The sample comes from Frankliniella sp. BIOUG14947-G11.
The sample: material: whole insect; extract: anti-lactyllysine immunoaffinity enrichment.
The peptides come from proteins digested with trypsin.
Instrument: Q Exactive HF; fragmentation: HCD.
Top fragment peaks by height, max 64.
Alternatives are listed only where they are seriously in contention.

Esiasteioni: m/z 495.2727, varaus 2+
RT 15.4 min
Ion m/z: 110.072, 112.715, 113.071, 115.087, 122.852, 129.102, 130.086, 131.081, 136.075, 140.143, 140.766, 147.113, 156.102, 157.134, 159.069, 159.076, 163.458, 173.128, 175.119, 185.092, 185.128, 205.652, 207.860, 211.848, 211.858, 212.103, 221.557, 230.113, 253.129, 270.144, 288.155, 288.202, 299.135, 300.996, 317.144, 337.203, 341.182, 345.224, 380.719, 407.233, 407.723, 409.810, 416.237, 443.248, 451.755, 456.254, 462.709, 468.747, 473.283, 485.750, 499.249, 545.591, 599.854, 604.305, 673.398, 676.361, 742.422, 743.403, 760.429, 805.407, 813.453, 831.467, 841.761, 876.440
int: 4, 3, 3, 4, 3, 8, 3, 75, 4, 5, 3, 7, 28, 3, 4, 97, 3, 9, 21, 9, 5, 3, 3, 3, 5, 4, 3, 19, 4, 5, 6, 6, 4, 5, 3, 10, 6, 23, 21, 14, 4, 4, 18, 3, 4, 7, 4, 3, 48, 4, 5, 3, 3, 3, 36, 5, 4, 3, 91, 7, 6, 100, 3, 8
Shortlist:
#1 SAASK(lac)QGIR, fairly confident, 90%
Mods: lactylation on K5
Theoretical neutral mass: 988.5302 Da
Cleavages seen: 8 of 8
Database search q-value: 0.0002
Source protein: phosphoglucomutase (alpha-D-glucose-1,6-bisphosphate-dependent) (LOC113216737, A0A6J1TGC4)
Neutral mass: 988.531 Da
Stretches of unproven order: none
Annotated peaks: 831.467: y(7); 159.076: b(2); 760.429: y(6); 131.081: a(2); 473.283: y(4); 673.398: y(5); 345.224: y(3); 380.719: y(6)²⁺; 175.119: y(1); 230.113: b(3); 416.237: y(7)²⁺; 407.233: y(7)-H2O²⁺; 337.203: y(5)²⁺; 456.254: y(4)-NH3; 813.453: y(7)-H2O; 288.202: y(2); 288.155: int SK(lac); 270.144: int SK(lac)-H2O; 499.249: b(5)-H2O; 299.135: b(4)-H2O; 742.422: y(6)-H2O; 212.103: b(3)-H2O; 451.755: y(8)²⁺; 407.723: y(7)-NH3²⁺; 743.403: y(6)-NH3; 317.144: b(4)